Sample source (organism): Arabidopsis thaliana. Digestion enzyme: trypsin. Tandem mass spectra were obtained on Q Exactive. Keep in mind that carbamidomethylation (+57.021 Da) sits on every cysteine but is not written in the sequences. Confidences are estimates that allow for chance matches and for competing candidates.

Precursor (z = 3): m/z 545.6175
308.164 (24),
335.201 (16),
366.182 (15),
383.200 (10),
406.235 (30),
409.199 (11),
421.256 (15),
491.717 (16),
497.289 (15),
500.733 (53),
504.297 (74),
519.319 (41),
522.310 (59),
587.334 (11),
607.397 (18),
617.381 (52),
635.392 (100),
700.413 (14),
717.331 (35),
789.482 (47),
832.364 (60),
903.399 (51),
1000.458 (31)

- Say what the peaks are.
  y3 +QVH 383.200, y6 +GNY 717.331, y7 +D 832.364, y8 +A 903.399, y9 +P 1000.458, y9++ 500.733, b4 421.256, b5 +T 522.310, b6 +I 635.392, y3-NH3 366.182, y9-H2O++ 491.717, b5-H2O 504.297, b6-H2O 617.381, a6 607.397

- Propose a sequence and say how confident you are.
  IHGLTIPADGNYQVH (0.99)

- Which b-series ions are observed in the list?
  b4, b5 and b6.